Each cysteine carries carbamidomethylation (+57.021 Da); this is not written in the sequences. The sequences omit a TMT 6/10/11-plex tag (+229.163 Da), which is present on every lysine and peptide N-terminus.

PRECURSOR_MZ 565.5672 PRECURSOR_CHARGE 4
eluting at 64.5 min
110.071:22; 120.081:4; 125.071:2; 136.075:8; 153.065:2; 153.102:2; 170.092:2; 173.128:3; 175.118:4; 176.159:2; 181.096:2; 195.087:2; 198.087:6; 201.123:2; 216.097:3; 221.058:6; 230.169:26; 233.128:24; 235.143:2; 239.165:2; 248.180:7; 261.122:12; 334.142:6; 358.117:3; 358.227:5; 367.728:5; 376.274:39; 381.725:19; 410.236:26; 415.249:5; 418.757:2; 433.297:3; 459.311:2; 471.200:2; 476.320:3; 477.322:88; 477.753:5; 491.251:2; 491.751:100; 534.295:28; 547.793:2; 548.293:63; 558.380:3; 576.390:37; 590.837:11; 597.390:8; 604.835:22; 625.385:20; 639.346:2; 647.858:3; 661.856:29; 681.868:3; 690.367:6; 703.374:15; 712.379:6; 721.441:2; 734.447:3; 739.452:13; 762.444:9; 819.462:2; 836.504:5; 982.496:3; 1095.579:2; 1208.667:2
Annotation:
imm. H	110.071
imm. Y	136.075
int. VT-CO	173.128
int. HG	195.087
int. NT-H2O	198.087
int. VT	201.123
int. NT	216.097
int. GM[Dioxidation]	221.058
whole tag	230.169
int. PY-CO	233.128
y2++	239.165
int. PY	261.122
int. GM[Dioxidation]L	334.142
int. HGM[Dioxidation]	358.117
b1	358.227
y1	376.274
b5++	381.725
b6++	410.236
b2	415.249
y5++	418.757
y2-H2O	459.311
int. LHGM[Dioxidation]	471.200
y2	477.322
b7++	491.751
b8++	548.293
y3-H2O	558.380
y3	576.390
a4	597.390
b9++	604.835
b4	625.385
b10++	661.856
b11-H2O++	703.374
b11++	712.379
y4-H2O	721.441
a5	734.447
y4	739.452
b5	762.444
b6	819.462
y5	836.504
b7	982.496
b8	1095.579
b9	1208.667
Best candidate: QGPLHGM[Dioxidation]LINTPYVTK
Confidence: high, 90%
Chemical formula: C96[13C]8H169N23[15N]2O28S
Precursor mass error: -4.5 ppm
Intensity explained: 86%
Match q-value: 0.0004
Taxon: Mus musculus

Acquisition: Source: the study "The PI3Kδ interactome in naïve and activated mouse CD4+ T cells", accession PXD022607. This sample is of Mus musculus origin. The sample: material: CD4+ T cell blasts; extract: streptavidin affinity purification; mixed: p110δ-AviTag vs control pull-down, unstimulated vs TCR-stimulated. Proteins were subjected to digestion with trypsin. Recorded with HCD fragmentation (instrument: Q Exactive Plus).